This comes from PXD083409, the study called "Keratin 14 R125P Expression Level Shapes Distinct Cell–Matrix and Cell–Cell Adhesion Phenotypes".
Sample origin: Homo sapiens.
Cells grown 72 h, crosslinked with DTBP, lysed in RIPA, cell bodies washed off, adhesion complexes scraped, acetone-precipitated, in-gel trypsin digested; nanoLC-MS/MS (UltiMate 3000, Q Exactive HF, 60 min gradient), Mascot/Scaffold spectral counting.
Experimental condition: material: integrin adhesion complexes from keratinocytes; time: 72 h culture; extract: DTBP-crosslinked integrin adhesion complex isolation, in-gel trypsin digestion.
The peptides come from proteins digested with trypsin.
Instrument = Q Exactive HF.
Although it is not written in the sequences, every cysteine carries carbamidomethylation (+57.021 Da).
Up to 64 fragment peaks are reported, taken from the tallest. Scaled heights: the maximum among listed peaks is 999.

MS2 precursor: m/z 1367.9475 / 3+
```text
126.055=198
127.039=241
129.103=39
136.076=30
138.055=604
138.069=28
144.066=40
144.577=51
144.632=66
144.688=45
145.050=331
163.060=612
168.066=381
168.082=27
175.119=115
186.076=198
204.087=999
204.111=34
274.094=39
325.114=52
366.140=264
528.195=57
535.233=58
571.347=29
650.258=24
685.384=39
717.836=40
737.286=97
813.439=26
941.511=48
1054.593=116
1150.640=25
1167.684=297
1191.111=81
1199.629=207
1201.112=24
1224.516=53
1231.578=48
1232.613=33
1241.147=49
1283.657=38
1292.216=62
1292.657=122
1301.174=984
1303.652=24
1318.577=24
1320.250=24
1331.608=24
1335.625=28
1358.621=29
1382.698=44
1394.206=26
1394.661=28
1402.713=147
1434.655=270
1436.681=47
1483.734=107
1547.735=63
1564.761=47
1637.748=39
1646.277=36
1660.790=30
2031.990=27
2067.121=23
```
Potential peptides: {"KIESINQQLLPLGNISDNMDR plus an N-glycan near 1703 Da; its composition is open, taking the precursor as the M+1 isotope peak": 0.90}
Neutral mass: 4100.821 Da
Annotation:
```text
126.055=198 = unknown
127.039=241 = unknown
129.103=39 = unknown
136.076=30 = unknown
138.055=604 = oxonium HexNAc fragment
138.069=28 = unknown
144.066=40 = oxonium HexNAc fragment
144.577=51 = unknown
144.632=66 = unknown
144.688=45 = unknown
145.050=331 = unknown
163.060=612 = unknown
168.066=381 = oxonium HexNAc-2H2O
168.082=27 = unknown
175.119=115 = y1
186.076=198 = oxonium HexNAc-H2O
204.087=999 = oxonium HexNAc
204.111=34 = unknown
274.094=39 = unknown
325.114=52 = unknown
366.140=264 = oxonium HexHexNAc
528.195=57 = oxonium Hex2HexNAc
535.233=58 = y4
571.347=29 = b5
650.258=24 = y5
685.384=39 = b6
717.836=40 = unknown
737.286=97 = y6
813.439=26 = b7
941.511=48 = b8
1054.593=116 = b9
1150.640=25 = b10-NH3
1167.684=297 = b10
1191.111=81 = unknown
1199.629=207 = Y0++
1201.112=24 = unknown
1224.516=53 = unknown
1231.578=48 = y11
1232.613=33 = unknown
1241.147=49 = unknown
1283.657=38 = unknown
1292.216=62 = unknown
1292.657=122 = unknown
1301.174=984 = Y1++
1303.652=24 = unknown
1318.577=24 = unknown
1320.250=24 = unknown
1331.608=24 = unknown
1335.625=28 = unknown
1358.621=29 = unknown
1382.698=44 = unknown
1394.206=26 = unknown
1394.661=28 = unknown
1402.713=147 = Y2++
1434.655=270 = unknown
1436.681=47 = unknown
1483.734=107 = Y3++
1547.735=63 = unknown
1564.761=47 = Y4++
1637.748=39 = unknown
1646.277=36 = unknown
1660.790=30 = unknown
2031.990=27 = unknown
2067.121=23 = unknown
```